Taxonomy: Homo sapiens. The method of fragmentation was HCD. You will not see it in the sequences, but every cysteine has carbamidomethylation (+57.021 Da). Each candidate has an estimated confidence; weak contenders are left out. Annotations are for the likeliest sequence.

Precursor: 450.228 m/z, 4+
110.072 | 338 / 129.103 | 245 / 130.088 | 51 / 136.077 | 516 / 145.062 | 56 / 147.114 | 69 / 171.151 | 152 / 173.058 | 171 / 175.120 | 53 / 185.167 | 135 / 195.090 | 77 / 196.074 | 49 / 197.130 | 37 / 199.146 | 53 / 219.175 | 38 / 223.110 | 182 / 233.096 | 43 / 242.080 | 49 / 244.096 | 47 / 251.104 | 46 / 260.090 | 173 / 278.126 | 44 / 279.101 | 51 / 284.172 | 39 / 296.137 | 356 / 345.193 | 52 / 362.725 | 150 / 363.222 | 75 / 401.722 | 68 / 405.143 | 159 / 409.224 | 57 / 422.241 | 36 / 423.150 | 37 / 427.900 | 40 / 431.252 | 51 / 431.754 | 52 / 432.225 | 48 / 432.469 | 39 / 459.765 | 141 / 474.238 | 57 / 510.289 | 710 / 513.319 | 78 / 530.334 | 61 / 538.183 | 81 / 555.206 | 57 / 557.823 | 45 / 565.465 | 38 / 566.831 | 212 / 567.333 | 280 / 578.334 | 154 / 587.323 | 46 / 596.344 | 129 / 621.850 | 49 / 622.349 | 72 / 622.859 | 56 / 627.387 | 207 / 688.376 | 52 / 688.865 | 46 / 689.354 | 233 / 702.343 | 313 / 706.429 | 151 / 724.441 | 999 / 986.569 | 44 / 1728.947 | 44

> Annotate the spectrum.
110.072 (immonium H) | 129.103 (y1-H2O) | 130.088 (y1-NH3) | 136.077 (immonium Y) | 145.062 (a2) | 147.114 (y1) | 173.058 (b2) | 195.090 (int(GH)) | 223.110 (int(SY-CO)) | 233.096 (int(SY-H2O)) | 242.080 (b3-H2O) | 244.096 (int(DQ)) | 251.104 (int(SY)) | 260.090 (b3) | 278.126 (int(TGH-H2O)) | 279.101 (int(YD)) | 296.137 (int(TGH)) | 362.725 (y7++) | 405.143 (b4-H2O) | 409.224 (int(LTGH)) | 431.252 (y8++) | 431.754 (y8++ M+1) | 459.765 (y9++) | 510.289 (y10++) | 530.334 (y5) | 538.183 (b5) | 557.823 (y11-H2O++) | 566.831 (y11++) | 567.333 (y11++ M+1) | 578.334 (int(PPGPTK)) | 622.349 (y12-NH3++) | 627.387 (y6) | 688.376 (y13++) | 706.429 (y7-H2O) | 724.441 (y7)

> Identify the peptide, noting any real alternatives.
DGSYDQLTGHPPGPTKK
Conf.: 0.99